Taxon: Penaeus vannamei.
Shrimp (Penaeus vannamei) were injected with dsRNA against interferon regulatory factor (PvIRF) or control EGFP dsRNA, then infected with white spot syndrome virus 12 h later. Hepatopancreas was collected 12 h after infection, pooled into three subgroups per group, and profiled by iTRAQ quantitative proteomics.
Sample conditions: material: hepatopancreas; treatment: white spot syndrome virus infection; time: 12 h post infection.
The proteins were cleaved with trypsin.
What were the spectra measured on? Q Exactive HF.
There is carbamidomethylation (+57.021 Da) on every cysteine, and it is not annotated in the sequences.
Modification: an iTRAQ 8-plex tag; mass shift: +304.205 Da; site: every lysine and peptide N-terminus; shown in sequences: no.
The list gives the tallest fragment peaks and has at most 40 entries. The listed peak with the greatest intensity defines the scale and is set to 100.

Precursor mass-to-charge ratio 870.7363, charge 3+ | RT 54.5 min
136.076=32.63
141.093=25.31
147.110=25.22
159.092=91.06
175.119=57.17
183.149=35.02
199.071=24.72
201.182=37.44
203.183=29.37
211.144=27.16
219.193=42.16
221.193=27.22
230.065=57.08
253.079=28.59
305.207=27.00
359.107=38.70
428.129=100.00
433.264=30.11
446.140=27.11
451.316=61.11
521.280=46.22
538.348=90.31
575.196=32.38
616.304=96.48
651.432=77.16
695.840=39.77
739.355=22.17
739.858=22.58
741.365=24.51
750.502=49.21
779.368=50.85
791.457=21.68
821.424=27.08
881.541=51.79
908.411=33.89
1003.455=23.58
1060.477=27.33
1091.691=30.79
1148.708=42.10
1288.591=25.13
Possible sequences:
#1 TDYGFDGLDLDWEYPGATDR (strong, 90%)
Formula: C110[13C]7H164N27[15N]O40 | Intensity explained: 31% | Backbone bonds with an ion: 9 of 19 | Neutral mass: 2609.187 Da | Peptide ends: one end was not made by the enzyme | Order not shown by the fragments: T1-D2, Y3-G4, F5-D6, L8-D9, L10-W12, P15-D19
Peak labels: 136.076 imm. Y | 159.092 imm. W | 175.119 y1+ | 521.280 b2+ | 616.304 y6+ | 741.365 b4+ | 779.368 y7+ | 908.411 y8+ | 1003.455 b6+ | 1060.477 b7+ | 1288.591 b9+